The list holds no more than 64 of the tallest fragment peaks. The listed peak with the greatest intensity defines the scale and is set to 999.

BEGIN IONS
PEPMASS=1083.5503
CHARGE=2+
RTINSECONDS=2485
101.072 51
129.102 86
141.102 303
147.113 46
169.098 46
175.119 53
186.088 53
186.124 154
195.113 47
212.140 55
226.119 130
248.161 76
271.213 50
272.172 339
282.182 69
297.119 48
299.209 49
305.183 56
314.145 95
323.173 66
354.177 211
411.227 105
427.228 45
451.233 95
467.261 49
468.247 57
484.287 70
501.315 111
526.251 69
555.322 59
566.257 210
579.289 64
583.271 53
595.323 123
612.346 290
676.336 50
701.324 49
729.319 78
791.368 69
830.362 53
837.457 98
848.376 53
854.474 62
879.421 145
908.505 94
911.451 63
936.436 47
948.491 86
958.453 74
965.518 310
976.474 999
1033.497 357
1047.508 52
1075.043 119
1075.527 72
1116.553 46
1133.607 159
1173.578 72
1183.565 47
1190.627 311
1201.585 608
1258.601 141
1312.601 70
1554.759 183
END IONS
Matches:
#1 [Carbamidomethyl]-KIGQQPQQPGAPPQQDYTK 65%
#2 K[Carbamidomethyl]IGQQPQQPGAPPQQDYTK 25%
The site of the modification is ambiguous.
Source protein: Far upstream element-binding protein 2 (KHSRP, Q92945)
Protein positions: 628-646
Organism: Homo sapiens
Neutral mass: 2165.086 Da
Peak assignments under the best match: imm Q at 101.072, y1-H2O at 129.102, int(AP-CO) at 141.102, y1 at 147.113, int(AP) at 169.098, int(GQ) at 186.088, b1 at 186.124, int(PP) at 195.113, int(QP) at 226.119, y2 at 248.161, a2 at 271.213, b2-NH3 at 282.182, b2 at 299.209, int(GQQ) at 314.145, int(PPQ) at 323.173, int(QQP) at 354.177, y3 at 411.227, int(IGQQ) at 427.228, int(PQQP) at 451.233, b4-NH3 at 467.261, b4 at 484.287, y4 at 526.251, int(PPQQD) at 566.257, int(PQQPGA) at 579.289, b5-NH3 at 595.323, b5 at 612.346, int(PPQQDY) at 729.319, b7 at 837.457, y7 at 879.421, b8-NH3 at 948.491, b8 at 965.518, y8 at 976.474, y9 at 1047.508, p-NH3²⁺ at 1075.043, y11-H2O at 1183.565, b11 at 1190.627, y11 at 1201.585, y14 at 1554.759

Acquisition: The study covers Escherichia coli and Homo sapiens. Sample conditions: strain: HEK-293; material: cells; method: Q Exactive, data-dependent HCD, unlabeled. The peptides come from proteins digested with trypsin. These are HCD spectra.